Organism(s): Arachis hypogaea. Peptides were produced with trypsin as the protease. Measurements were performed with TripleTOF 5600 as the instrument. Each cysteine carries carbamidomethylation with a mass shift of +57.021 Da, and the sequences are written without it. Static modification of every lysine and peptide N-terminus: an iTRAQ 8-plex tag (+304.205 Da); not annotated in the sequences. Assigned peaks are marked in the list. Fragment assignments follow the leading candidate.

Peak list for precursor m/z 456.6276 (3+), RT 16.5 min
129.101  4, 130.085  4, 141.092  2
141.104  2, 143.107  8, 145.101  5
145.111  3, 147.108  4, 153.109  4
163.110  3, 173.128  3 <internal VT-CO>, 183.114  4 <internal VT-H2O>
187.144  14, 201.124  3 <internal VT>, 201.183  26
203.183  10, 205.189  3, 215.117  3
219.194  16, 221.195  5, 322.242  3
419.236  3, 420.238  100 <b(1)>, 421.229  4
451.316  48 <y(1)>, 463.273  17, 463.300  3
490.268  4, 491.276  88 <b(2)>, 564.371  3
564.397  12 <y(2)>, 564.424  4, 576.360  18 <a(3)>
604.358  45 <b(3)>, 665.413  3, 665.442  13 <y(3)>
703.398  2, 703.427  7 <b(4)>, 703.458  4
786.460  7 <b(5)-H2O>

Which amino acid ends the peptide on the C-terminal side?
Lysine (K)

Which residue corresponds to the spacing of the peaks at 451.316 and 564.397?
Observed 113.081, residue mass 113.084, matched to leucine or isoleucine (L/I).

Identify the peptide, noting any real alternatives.
DAIVTLK (very strong, 99%)

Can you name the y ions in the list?
y1, y2 and y3.